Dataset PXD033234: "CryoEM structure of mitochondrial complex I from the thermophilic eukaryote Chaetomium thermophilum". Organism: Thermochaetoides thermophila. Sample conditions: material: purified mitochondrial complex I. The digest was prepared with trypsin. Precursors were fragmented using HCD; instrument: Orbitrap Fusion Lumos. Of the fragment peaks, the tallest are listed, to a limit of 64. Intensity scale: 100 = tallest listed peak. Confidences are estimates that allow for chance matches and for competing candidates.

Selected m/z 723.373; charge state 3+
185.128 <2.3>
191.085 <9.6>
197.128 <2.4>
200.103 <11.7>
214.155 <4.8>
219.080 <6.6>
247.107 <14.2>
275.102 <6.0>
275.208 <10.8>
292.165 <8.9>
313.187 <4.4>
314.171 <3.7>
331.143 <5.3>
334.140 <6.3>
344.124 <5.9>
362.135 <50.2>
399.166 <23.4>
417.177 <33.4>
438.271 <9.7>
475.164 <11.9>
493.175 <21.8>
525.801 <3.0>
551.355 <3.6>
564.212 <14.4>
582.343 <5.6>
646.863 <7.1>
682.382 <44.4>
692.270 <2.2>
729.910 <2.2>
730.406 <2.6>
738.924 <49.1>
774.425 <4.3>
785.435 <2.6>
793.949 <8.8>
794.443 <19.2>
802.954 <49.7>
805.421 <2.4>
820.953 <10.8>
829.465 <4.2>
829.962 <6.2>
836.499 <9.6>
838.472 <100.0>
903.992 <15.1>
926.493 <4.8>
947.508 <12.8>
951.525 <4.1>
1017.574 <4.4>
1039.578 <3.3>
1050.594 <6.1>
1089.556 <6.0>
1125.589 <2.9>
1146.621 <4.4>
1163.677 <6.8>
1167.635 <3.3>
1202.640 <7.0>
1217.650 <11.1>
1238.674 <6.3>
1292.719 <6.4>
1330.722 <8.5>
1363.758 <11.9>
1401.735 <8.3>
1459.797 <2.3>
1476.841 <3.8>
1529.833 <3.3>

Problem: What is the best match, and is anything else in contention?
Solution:
1) (pyro)-QYSMAQIAELVDREIYKK [near certain, 99%]

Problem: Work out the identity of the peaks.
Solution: 185.128 IA internal, 191.085 SM-CO internal, 200.103 AQ internal, 219.080 SM internal, 247.107 a2, 275.102 b2, 275.208 y2, 292.165 YK internal, 313.187 AQI internal, 314.171 IAE internal, 331.143 MAQ internal, 334.140 a3, 344.124 b3-H2O, 362.135 b3, 438.271 y3, 475.164 b4-H2O, 493.175 b4, 525.801 y8²⁺, 551.355 y4, 564.212 b5, 582.343 y9²⁺, 646.863 y10²⁺, 682.382 y11²⁺, 692.270 b6, 730.406 y12-NH3²⁺, 738.924 y12²⁺, 793.949 y13-H2O²⁺, 794.443 y13-NH3²⁺, 802.954 y13²⁺, 829.465 y14-H2O²⁺, 829.962 y14-NH3²⁺, 836.499 y6, 838.472 y14²⁺, 903.992 y15²⁺, 947.508 y16²⁺, 951.525 y7, 1050.594 y8, 1163.677 y9, 1292.719 y10, 1363.758 y11, 1476.841 y12

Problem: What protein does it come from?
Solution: NADH dehydrogenase (Ubiquinone)-like protein (CTHT_0048740, G0SB35, Chaetomium thermophilum), residues 252 to 269.

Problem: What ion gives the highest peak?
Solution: It is y14²⁺ at m/z 838.472: the last 14 residues (AQIAELVDREIYKK), charge 2+.

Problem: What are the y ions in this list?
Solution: y2, y3, y4, y6, y7, y8, y9, y10, y11, y12, y13, y14, y15 and y16.